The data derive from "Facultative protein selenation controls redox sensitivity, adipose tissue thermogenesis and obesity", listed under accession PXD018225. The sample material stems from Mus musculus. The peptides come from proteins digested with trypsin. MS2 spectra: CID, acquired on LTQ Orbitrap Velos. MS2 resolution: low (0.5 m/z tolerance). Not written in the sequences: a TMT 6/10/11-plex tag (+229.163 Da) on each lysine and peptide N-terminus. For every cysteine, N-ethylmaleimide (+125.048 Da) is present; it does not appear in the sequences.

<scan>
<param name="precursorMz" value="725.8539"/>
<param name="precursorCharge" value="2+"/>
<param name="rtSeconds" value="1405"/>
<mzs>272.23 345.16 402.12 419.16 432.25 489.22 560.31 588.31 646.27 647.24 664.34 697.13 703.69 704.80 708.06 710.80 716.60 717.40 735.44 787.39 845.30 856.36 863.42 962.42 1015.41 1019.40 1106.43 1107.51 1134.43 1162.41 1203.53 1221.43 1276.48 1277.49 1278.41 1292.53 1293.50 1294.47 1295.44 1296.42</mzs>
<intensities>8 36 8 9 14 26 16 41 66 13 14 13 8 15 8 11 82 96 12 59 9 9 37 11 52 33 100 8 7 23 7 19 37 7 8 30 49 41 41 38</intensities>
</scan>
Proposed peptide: DSGVQACFNR (prob. 0.99)
PTMs: only the fixed ones | Matched intensity: 63% | Bonds covered: 9 of 9 | Taxon: Mus musculus | Order taken from the database: none
Explained peaks: 272.23 [y2-NH3], 345.16 [b1], 419.16 [y3-NH3], 432.25 [b2], 489.22 [b3], 560.31 [a4], 588.31 [b4], 646.27 [y4-H2O], 664.34 [y4], 716.60 [precursor-H2O^2], 735.44 [y5], 787.39 [b6], 845.30 [y6-H2O], 863.42 [y6], 962.42 [y7], 1015.41 [b7], 1019.40 [y8], 1106.43 [y9], 1107.51 [y9 iso1], 1134.43 [a8], 1162.41 [b8], 1276.48 [b9], 1277.49 [b9 iso1]